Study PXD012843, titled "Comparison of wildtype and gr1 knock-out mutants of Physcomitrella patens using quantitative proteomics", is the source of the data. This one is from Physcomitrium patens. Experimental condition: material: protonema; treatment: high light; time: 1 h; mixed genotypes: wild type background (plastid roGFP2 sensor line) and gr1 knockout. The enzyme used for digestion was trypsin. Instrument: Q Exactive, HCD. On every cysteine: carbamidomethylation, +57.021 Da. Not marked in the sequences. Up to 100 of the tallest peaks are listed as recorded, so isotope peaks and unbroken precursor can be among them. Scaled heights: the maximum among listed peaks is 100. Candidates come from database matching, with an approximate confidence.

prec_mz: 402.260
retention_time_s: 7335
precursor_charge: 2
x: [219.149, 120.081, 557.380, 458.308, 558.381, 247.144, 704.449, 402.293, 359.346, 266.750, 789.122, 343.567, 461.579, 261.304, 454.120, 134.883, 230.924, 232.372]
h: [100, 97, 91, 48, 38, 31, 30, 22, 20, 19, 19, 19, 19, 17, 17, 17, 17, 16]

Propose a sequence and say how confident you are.
#1 VFVGILR | fairly confident

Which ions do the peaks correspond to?
120.081: imm F | 219.149: a2 | 247.144: b2 | 458.308: y4 | 557.380: y5 | 558.381: y5 M+1 | 704.449: y6